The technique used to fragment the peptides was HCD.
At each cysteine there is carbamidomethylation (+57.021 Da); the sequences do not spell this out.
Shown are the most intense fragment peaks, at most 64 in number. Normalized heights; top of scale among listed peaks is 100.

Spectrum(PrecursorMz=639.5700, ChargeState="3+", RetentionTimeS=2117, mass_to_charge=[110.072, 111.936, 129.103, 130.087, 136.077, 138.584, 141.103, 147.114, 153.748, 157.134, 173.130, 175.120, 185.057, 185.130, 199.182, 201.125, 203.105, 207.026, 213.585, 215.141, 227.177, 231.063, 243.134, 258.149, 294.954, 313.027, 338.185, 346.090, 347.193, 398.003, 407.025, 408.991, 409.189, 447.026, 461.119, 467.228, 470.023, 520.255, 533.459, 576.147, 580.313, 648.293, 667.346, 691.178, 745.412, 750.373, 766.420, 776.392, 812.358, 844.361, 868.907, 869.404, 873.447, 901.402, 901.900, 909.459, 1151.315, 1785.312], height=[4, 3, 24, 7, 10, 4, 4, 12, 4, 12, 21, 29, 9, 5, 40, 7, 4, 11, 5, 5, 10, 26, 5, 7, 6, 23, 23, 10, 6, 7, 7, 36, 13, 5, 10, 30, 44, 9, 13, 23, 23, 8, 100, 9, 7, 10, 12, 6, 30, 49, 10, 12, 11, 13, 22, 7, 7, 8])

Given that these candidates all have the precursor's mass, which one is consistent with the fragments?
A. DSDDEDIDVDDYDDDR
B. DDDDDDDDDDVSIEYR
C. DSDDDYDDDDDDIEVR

Option B. b and y ions that find a matching peak: 1 for A, 11 for B and 1 for C.

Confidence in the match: 99%
Peak assignments: 136.077 Y immonium; 175.120 y1; 231.063 b2; 338.185 y2; 346.090 b3; 461.119 b4; 467.228 y3; 576.147 b5; 580.313 y4; 667.346 y5; 691.178 b6; 766.420 y6